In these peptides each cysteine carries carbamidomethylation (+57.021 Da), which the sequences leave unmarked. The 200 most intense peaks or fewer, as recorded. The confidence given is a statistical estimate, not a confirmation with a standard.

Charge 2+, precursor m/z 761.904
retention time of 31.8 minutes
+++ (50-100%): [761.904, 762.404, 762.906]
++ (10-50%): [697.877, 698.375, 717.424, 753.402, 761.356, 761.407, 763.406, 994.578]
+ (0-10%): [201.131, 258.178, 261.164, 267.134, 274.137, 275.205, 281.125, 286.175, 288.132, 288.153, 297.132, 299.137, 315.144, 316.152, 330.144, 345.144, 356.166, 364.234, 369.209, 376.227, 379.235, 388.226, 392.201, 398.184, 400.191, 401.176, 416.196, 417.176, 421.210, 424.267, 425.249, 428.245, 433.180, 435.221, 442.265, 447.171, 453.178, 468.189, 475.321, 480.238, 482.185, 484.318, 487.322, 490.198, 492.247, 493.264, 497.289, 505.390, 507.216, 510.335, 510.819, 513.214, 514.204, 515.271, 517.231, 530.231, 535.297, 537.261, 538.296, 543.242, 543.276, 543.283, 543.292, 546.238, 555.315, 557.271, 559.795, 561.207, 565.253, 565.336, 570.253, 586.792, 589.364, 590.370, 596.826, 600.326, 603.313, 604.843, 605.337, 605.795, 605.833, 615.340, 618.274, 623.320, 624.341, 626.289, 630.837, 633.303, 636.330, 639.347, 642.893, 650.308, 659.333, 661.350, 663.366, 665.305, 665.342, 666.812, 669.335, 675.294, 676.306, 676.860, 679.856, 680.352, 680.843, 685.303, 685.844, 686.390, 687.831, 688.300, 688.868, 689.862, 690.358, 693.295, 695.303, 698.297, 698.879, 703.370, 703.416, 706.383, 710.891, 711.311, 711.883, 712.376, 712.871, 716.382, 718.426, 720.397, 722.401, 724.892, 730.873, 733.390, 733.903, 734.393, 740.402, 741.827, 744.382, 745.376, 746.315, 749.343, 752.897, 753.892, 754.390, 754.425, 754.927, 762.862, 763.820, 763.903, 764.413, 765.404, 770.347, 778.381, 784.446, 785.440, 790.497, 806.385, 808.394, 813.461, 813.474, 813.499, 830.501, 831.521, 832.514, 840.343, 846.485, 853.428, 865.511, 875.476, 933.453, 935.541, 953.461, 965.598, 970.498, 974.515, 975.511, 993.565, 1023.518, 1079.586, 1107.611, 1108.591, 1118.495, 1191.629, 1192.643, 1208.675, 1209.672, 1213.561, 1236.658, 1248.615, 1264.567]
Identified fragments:
  258.178 y2-NH3
  275.205 y2
  297.132 b3-H2O
  315.144 b3
  398.184 b4-H2O
  416.196 b4
  475.321 y4
  497.289 y8^2
  513.214 b5-NH3
  530.231 b5
  589.364 y5
  590.370 y5 13C
  604.843 y10^2
  665.305 a6
  675.294 b6-H2O
  679.856 b12-H2O^2
  680.352 b12-NH3^2
  688.868 y11-H2O^2
  693.295 b6
  697.877 y11^2
  698.375 y11^2 13C
  698.879 y11^2 13C2
  717.424 y6
  718.426 y6 13C
  724.892 y12-NH3^2
  733.390 y12^2
  752.897 prec-H2O^2
  753.402 prec-NH3^2
  761.904 prec^2
  762.404 prec^2 13C
  762.906 prec^2 13C2
  763.406 prec^2 13C3
  778.381 a7
  806.385 b7
  813.474 y7-NH3
  830.501 y7
  993.565 y8
  1107.611 y9
  1118.495 b10-NH3
  1191.629 y10-NH3
  1208.675 y10
  1248.615 b11
Proposed sequence: GAWTNYIQNSLKK [99%]
Formula: C69H107N19O20 | Monoisotopic mass: 1521.7940 Da | Bonds covered: 10 of 12 | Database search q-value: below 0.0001 | Neutral mass: 1521.793 Da

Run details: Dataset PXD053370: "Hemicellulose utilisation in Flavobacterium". Sample origin: Flavobacterium sp. F52. Proteolytic enzyme: trypsin. Note that the instrument was Orbitrap Fusion.